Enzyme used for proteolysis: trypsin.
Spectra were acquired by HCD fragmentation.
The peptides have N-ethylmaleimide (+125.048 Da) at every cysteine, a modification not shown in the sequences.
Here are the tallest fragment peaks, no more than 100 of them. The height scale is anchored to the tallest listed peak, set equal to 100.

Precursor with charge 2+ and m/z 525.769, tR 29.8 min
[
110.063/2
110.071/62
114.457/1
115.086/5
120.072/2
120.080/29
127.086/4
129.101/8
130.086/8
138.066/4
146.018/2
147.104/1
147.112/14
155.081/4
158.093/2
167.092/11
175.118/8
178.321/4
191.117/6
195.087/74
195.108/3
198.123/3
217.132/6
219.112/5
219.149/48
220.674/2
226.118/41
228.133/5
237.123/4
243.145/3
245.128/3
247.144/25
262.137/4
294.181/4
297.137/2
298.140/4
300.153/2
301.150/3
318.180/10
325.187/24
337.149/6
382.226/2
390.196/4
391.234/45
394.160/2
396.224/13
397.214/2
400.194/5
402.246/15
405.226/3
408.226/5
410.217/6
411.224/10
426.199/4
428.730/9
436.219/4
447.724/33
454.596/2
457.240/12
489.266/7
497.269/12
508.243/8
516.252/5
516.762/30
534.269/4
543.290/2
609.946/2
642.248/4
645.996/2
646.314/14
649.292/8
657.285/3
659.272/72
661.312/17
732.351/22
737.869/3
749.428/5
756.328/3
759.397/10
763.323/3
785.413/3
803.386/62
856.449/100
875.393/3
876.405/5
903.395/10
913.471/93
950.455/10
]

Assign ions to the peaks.
imm(H) 110.071, internal GP-CO 127.086, internal GP 155.081, y1-NH3 158.093, a2 167.092, y1 175.118, b2 195.087, internal NL 228.133, y3 402.246, b4 405.226, y7++ 428.730, y8++ 457.240, b5-H2O 516.252, parent-H2O++ 516.762, b5 534.269, y5 646.314, b6 649.292, y6 759.397, y7 856.449, y8 913.471

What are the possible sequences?
#1 HGPLEDNLR (0.99)

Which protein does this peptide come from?
Uncharacterized protein (FGENESH: predicted gene_2.205, A0A0K3C9G5, Rhodotorula toruloides), residues 204 to 212 (other genes whose proteins hold it: 3).

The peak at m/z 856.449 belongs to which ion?
That peak, m/z 856.449, is y7: the last 7 residues (PLEDNLR), charge 1+.